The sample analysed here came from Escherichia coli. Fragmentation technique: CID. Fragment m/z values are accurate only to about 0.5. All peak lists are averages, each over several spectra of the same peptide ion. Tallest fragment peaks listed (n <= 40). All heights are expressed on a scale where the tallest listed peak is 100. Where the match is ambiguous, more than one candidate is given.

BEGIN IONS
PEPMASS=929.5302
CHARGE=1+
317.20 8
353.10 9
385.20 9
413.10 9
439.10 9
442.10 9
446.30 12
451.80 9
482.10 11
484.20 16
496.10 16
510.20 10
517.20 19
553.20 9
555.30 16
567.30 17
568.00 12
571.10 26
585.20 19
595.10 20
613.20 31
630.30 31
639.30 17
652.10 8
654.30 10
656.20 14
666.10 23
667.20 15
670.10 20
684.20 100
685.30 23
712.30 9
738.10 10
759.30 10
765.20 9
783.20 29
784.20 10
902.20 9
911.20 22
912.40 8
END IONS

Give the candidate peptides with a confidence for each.
AVEIAEAVK
Certainty: 0.99

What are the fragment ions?
mz,ion
684.20,b7
613.20,b6
630.30,y6
685.30,b7+i
517.20,y5
585.20,a6
484.20,b5
759.30,y7
385.20,a4
413.10,b4
317.20,y3